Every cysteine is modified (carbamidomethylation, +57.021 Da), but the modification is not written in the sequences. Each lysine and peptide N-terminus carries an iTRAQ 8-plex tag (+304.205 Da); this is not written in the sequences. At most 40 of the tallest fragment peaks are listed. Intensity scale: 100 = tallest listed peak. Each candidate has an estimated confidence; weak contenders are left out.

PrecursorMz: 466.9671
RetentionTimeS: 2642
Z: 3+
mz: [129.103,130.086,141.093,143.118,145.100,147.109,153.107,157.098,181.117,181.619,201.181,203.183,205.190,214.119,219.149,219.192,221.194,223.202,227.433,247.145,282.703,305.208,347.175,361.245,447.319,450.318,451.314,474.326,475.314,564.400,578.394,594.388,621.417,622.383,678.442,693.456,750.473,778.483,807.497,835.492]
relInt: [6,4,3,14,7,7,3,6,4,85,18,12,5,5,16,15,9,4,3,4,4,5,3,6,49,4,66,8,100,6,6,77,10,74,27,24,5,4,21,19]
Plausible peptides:
1. AFVVNIK	0.75
2. none of these	0.25
Neutral mass: 1397.879 Da
Ion assignments:
594.388	a3
622.383	b3
451.314	y1
678.442	y3
807.497	a5
835.492	b5
564.400	y2
305.208	intact tag
282.703	y2++

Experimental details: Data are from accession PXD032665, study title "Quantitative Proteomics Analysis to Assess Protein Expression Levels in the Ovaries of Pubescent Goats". The sample is from Capra hircus. Sample conditions: strain: Anhui white goat; material: ovary; itraq mix: prepubertal and pubertal ovaries. The enzyme used for digestion was trypsin. Note that the instrument was Q Exactive HF.